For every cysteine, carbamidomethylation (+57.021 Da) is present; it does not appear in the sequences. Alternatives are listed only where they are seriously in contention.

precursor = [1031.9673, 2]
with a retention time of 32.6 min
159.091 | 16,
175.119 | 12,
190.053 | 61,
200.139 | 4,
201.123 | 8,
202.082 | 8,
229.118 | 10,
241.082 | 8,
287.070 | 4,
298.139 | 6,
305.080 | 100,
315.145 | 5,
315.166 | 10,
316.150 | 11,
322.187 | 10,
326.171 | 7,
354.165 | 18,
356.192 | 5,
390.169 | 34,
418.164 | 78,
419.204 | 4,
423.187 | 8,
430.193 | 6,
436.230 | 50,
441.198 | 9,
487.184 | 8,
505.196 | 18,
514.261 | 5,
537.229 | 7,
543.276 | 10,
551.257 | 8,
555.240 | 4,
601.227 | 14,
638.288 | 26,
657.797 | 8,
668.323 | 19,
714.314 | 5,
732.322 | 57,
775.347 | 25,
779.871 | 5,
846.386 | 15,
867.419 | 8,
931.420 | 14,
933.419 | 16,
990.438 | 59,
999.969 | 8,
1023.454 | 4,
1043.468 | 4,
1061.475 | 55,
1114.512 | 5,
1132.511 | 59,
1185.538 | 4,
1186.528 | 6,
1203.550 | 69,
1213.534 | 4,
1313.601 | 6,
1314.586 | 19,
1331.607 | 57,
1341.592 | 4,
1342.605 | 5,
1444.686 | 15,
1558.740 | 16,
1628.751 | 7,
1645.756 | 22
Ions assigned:
m/z 175.119: y1 +R
m/z 322.187: y2 +F
m/z 436.230: y3 +N
m/z 551.257: y4 +D
m/z 638.288: y5 +S
m/z 775.347: y6 +H
m/z 846.386: y7 +A
m/z 933.419: y8 +S
m/z 990.438: y9 +G
m/z 1061.475: y10 +A
m/z 1132.511: y11 +A
m/z 1203.550: y12 +A
m/z 1331.607: y13 +Q
m/z 1444.686: y14 +L
m/z 1558.740: y15 +N
m/z 779.871: y15^2
m/z 1645.756: y16 +S
m/z 190.053: b1 +(ac)-M(ox)
m/z 305.080: b2 +D
m/z 418.164: b3 +L
m/z 505.196: b4 +S
m/z 732.322: b6 +NL
m/z 931.420: b8 +QA
m/z 419.204: y3-NH3
m/z 1043.468: y10-H2O
m/z 1114.512: y11-H2O
m/z 1185.538: y12-H2O
m/z 1186.528: y12-NH3
m/z 1313.601: y13-H2O
m/z 1314.586: y13-NH3
m/z 657.797: y13-NH3^2
m/z 1628.751: y16-NH3
m/z 241.082: b2-CH4SO
m/z 287.070: b2-H2O
m/z 354.165: b3-CH4SO
m/z 441.198: b4-CH4SO
m/z 487.184: b4-H2O
m/z 555.240: b5-CH4SO
m/z 601.227: b5-H2O
m/z 668.323: b6-CH4SO
m/z 714.314: b6-H2O
m/z 867.419: b8-CH4SO
m/z 390.169: a3
m/z 999.969: precursor-CH4SO^2
m/z 1023.454: precursor-NH3^2
m/z 201.123: int LS
m/z 202.082: int SN
m/z 229.118: int DL
m/z 298.139: int DLS-H2O
m/z 315.166: int LSN
m/z 316.150: int DLS
m/z 356.192: int NLQ
m/z 430.193: int DLSN
Proposed sequence: (ac)-M(ox)DLSNLQAAAGSAHSDNFR
Match probability: 99%
Molecular formula: C84H131N27O32S
Precursor mass error: +1.3 ppm
Explained intensity: 94%
Cleavages seen: 18 of 18
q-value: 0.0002
Protein match: Large ribosomal subunit protein uL15 (rplO, C7GCY5)
Location: 1-19
Organism: Roseburia intestinalis
Precursor neutral mass: 2061.920 Da
Residues the ladder does not order: none

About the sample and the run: The sample analysed here came from Roseburia intestinalis L1-82. The sample: strain: L1-82; genome: PRJNA30005; medium: YCFA with 0.5% acetylated galactoglucomannan; time: mid-exponential phase. For digestion, trypsin was used. Fragmentation was carried out by HCD, with Q Exactive as the instrument.